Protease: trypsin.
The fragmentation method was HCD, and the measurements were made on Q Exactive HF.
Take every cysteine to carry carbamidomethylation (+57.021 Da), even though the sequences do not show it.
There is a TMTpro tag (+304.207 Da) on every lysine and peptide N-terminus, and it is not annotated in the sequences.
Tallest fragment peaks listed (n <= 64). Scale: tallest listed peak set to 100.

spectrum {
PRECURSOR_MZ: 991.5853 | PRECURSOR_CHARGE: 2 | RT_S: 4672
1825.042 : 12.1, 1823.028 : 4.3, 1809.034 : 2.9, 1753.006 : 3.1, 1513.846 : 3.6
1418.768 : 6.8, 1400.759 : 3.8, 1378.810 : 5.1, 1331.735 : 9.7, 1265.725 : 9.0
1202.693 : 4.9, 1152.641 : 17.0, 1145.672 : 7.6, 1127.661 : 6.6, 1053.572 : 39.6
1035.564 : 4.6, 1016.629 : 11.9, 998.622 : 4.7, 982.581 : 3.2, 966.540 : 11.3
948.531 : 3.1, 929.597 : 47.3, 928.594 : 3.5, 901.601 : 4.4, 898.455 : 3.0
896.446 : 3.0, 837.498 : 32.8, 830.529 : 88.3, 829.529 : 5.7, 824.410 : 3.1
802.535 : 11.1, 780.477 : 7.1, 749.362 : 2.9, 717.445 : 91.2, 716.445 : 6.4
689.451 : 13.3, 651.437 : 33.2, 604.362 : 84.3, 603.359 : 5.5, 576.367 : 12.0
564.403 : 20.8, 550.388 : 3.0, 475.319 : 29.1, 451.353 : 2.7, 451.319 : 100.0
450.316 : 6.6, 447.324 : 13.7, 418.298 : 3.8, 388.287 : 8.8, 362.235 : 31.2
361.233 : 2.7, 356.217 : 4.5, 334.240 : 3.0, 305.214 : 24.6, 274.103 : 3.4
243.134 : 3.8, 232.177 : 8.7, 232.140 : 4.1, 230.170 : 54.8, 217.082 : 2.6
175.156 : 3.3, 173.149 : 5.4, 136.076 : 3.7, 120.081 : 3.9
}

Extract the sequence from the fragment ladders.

The precursor appears at m/z 991.5853 with charge 2+; its neutral mass is 1981.156 Da.

Stepping through the y ions from the C-terminus, beginning from water plus a proton (19.018):
y1 451.319: +432.301 = K(+304.21)
y2 564.403: +113.084 = L/I
y3 651.437: +87.034 = S
y4 780.477: +129.040 = E
y5 837.498: +57.021 = G
y6 966.540: +129.042 = E
y7 1053.572: +87.032 = S
y8 1152.641: +99.069 = V
y9 1265.725: +113.084 = L/I
y10 1378.810: +113.085 = L/I
Difference between MH+ and the last y ion: 603.35 = a gap that could be L/I + W, after taking off the terminal +304.21

b series from the N-terminal end, starting value H+ (1.007):
b1 362.235: +361.228 = G with the terminal +304.21
b2 475.319: +113.084 = L/I
b3 604.362: +129.043 = E
b4 717.445: +113.083 = L/I
b5 830.529: +113.084 = L/I
b6 929.597: +99.068 = V
b7 1016.629: +87.032 = S
b8 1145.672: +129.043 = E
b9 1202.693: +57.021 = G
b10 1331.735: +129.042 = E
b11 1418.768: +87.033 = S
From the last b ion to the whole peptide (MH+ - H2O): 545.38 = a gap that could be K(+304.21) + L/I

GLELLVSEGESIK, calculated mass 1981.159 Da, is the peptide that was matched. These steps cannot tell L from I.

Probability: 99%
Matched peaks: 451.319: y1; 564.403: y2; 651.437: y3; 780.477: y4; 837.498: y5; 966.540: y6; 1053.572: y7; 1152.641: y8; 1265.725: y9; 1378.810: y10; 362.235: b1; 475.319: b2; 604.362: b3; 717.445: b4; 830.529: b5; 929.597: b6; 1016.629: b7; 1145.672: b8; 1202.693: b9; 1331.735: b10; 1418.768: b11; 948.531: y6-H2O; 1035.564: y7-H2O; 998.622: b7-H2O; 1127.661: b8-H2O; 1400.759: b11-H2O; 1513.846: b12-H2O; 334.240: a1; 447.324: a2; 576.367: a3; 689.451: a4; 802.535: a5; 901.601: a6; 982.581: prec-H2O++; 217.082: SE internal; 243.134: LE internal; 274.103: SEG internal; 356.217: LEL internal; 305.214: whole tag